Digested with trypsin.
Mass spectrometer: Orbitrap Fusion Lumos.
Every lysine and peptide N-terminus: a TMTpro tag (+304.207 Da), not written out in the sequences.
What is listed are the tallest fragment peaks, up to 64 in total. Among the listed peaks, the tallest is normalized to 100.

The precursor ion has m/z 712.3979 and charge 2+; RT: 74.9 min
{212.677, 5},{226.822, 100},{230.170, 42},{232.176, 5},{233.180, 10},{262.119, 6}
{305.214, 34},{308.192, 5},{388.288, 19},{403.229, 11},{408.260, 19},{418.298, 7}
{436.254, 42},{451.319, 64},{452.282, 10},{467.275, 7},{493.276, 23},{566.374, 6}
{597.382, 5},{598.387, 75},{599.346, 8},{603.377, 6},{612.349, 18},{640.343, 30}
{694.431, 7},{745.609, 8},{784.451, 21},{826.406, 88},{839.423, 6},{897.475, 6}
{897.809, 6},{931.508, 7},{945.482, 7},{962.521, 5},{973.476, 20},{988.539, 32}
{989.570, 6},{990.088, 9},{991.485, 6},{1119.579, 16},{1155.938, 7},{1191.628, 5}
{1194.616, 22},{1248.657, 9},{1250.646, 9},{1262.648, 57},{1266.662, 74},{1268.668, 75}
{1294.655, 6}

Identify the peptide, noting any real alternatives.
1. MGFADFK - secure

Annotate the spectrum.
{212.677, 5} [unassigned],{226.822, 100} [unassigned],{230.170, 42} [unassigned],{232.176, 5} [unassigned],{233.180, 10} [unassigned],{262.119, 6} [unassigned]
{305.214, 34} [whole tag],{308.192, 5} [unassigned],{388.288, 19} [unassigned],{403.229, 11} [unassigned],{408.260, 19} [a1+],{418.298, 7} [unassigned]
{436.254, 42} [b1+],{451.319, 64} [y1+],{452.282, 10} [unassigned],{467.275, 7} [unassigned],{493.276, 23} [b2+],{566.374, 6} [unassigned]
{597.382, 5} [unassigned],{598.387, 75} [y2+],{599.346, 8} [unassigned],{603.377, 6} [unassigned],{612.349, 18} [a3+],{640.343, 30} [b3+]
{694.431, 7} [unassigned],{745.609, 8} [unassigned],{784.451, 21} [y4+],{826.406, 88} [b5+],{839.423, 6} [unassigned],{897.475, 6} [unassigned]
{897.809, 6} [unassigned],{931.508, 7} [unassigned],{945.482, 7} [a6+],{962.521, 5} [unassigned],{973.476, 20} [b6+],{988.539, 32} [y6+]
{989.570, 6} [unassigned],{990.088, 9} [unassigned],{991.485, 6} [unassigned],{1119.579, 16} [unassigned],{1155.938, 7} [unassigned],{1191.628, 5} [unassigned]
{1194.616, 22} [unassigned],{1248.657, 9} [unassigned],{1250.646, 9} [unassigned],{1262.648, 57} [unassigned],{1266.662, 74} [unassigned],{1268.668, 75} [unassigned]
{1294.655, 6} [unassigned]

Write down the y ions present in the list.
y1, y2, y4 and y6.

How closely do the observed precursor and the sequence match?
We calculate m/z 712.3986, so the error is -1.0 ppm.

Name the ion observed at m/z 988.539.
The signal at m/z 988.539 is annotated y6+: the last 6 residues (GFADFK), charge 1+.